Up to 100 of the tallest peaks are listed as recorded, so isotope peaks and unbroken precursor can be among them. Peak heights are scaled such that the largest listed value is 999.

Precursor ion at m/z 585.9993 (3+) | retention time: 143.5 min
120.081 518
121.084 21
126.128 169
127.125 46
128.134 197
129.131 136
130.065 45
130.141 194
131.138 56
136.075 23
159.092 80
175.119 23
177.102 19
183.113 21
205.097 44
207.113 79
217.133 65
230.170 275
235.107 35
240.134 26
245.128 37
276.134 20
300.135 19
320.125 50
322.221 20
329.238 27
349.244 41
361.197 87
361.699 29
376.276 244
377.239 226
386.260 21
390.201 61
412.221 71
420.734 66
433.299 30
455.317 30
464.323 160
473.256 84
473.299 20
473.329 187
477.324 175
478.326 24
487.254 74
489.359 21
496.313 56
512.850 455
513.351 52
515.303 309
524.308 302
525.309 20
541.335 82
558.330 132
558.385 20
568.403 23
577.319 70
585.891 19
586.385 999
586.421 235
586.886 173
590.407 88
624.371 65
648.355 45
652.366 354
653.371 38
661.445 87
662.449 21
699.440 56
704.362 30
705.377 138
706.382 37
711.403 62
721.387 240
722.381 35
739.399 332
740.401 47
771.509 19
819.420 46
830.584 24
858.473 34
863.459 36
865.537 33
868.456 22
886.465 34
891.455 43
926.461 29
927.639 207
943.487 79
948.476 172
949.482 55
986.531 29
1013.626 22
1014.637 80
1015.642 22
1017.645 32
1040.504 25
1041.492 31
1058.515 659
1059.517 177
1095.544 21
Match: [TMT6plex]-AFEAGWGFALTK[TMT6plex]
Est. probability: 0.99
Lower-ranked matches: none found
Chemical formula: C79[13C]8H128N16[15N]2O20
Theoretical neutral mass: 1754.9761 Da
Intensity explained: 29%
Backbone bonds with an ion: 9 of 11
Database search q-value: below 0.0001
Protein: Dihydropyrimidine dehydrogenase [NADP(+)] (DPYD, A0ABI7YEE6)
Protein positions: 563-574
Protein's organism: Felis catus
Identified fragments: 376.276 y1 | 477.324 y2 | 590.407 y3 | 661.445 y4 | 865.537 y6 | 577.319 b3 | 648.355 b4 | 705.377 b5 | 891.455 b6 | 948.476 b7 | 1095.544 b8 | 322.221 y4-H2O++ | 863.459 a6 | 276.134 int GFA | 120.081 imm. F | 159.092 imm. W | 230.170 whole tag | 126.128 tag reporter | 127.125 tag reporter | 128.134 tag reporter | 129.131 tag reporter | 130.141 tag reporter | 131.138 tag reporter | 121.084 imm. F 13C | 478.326 y2 13C | 662.449 y4 13C | 706.382 b5 13C | 949.482 b7 13C

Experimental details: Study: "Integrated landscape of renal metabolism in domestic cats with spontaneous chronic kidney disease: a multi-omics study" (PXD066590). This sample is of Felis catus origin. Protein digestion was performed with trypsin. Data were collected on Orbitrap Fusion Lumos.